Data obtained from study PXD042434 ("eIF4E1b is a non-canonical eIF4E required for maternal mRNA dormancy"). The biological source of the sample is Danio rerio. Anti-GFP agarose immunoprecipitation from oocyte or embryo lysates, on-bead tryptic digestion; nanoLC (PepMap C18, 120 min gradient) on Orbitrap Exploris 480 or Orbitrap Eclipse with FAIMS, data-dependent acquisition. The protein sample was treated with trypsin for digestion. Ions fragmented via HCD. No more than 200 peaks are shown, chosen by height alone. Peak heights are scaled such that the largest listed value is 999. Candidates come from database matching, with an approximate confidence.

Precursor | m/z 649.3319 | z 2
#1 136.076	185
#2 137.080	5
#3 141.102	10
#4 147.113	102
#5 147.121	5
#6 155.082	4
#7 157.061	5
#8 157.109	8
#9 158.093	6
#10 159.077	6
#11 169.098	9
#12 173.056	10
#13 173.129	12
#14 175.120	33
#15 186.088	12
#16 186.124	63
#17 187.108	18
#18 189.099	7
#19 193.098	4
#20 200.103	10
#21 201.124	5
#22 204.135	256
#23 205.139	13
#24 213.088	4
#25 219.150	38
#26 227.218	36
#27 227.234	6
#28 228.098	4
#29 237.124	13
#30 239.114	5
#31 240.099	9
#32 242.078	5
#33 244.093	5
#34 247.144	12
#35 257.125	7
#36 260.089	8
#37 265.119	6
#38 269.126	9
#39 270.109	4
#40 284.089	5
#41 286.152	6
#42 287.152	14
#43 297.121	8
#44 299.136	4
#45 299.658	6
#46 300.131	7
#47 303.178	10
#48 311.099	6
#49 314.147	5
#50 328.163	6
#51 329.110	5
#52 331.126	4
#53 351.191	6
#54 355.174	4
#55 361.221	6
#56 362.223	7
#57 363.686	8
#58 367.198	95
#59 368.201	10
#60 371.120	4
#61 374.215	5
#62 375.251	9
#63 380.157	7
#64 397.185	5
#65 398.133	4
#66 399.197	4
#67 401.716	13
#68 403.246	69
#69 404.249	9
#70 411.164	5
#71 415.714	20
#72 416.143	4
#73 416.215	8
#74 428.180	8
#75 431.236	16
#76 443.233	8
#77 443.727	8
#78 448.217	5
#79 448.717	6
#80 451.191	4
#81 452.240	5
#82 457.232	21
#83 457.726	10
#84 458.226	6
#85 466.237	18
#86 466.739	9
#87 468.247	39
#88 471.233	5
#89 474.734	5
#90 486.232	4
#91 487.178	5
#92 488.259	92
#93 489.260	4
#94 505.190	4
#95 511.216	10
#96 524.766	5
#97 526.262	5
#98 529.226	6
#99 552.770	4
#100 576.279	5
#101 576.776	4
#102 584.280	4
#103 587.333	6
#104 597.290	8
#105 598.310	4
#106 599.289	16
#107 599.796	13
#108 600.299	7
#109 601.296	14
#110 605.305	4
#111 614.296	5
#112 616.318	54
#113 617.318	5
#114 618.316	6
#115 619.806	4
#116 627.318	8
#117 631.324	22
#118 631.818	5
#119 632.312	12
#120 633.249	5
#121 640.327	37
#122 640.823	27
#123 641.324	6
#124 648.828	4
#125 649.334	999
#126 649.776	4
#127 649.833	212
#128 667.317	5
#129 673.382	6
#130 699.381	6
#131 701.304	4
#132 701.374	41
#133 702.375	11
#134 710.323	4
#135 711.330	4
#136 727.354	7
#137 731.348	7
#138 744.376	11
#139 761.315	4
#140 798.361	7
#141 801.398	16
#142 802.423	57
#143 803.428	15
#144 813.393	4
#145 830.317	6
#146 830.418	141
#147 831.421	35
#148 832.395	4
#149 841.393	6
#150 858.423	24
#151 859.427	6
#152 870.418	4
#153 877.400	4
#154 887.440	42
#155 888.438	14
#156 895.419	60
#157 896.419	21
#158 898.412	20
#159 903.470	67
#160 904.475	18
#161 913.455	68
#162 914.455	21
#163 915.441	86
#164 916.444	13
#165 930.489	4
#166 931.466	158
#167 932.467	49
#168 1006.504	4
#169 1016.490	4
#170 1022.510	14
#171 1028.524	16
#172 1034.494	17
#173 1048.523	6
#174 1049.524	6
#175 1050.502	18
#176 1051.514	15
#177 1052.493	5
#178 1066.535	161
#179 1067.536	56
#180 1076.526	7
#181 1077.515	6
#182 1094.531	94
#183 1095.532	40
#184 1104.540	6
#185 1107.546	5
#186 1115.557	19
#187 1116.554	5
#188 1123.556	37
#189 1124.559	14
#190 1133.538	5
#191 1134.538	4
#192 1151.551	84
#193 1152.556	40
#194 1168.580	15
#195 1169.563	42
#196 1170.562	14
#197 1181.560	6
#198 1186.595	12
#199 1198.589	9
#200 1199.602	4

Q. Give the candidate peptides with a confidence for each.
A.
  VFRPSNETYGK: 99%

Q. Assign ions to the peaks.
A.
mz,ion
649.33,p++
204.14,y2+
649.83,p++ iso1
136.08,Imm-Y
1066.54,a9+
931.47,b8+
830.42,b7+
147.11,y1+
367.20,y3+
1094.53,b9+
1151.55,b10+
403.25,b3+
913.46,b8-H2O+
903.47,a8+
186.12,y2-H2O+
895.42,y8+
802.42,a7+
1067.54,a9+ iso1
932.47,b8+ iso1
701.37,b6+
1095.53,b9+ iso1
1152.56,b10+ iso1
468.25,y4+
219.15,a2+
1123.56,a10+
640.33,p-H2O++
831.42,b7+ iso1
640.82,p-H2O++ iso1
457.23,b8-H2O++
896.42,y8+ iso1
914.46,b8-H2O+ iso1
415.71,b7++
466.24,b8++
904.48,a8+ iso1
187.11,y2-NH3+
1034.49,y9-NH3+
803.43,a7+ iso1
1124.56,a10+ iso1
205.14,y2+ iso1
237.12,internal TY-CO
247.14,b2+
702.38,b6+ iso1
457.73,b8-NH3++
368.20,y3+ iso1
466.74,b8++ iso1
375.25,a3+
1198.59,y10+
404.25,b3+ iso1
428.18,internal PSNE
597.29,y5+
416.22,b7++ iso1
1076.53,b9-H2O+
798.36,y7+
351.19,b6++
641.32,p-H2O++ iso2
265.12,internal TY
587.33,b5+
529.23,internal PSNET
458.23,b8-NH3++ iso1
673.38,a6+
1181.56,y10-NH3+
137.08,Imm-Y iso1
526.26,y9++
244.09,internal NE
576.28,b10++
448.22,y8++
1133.54,b10-H2O+
1199.60,y10+ iso1
877.40,y8-H2O+
576.78,b10++ iso1
299.14,internal PSN
1134.54,b10-H2O+ iso1
331.13,internal SNE
813.39,b7-NH3+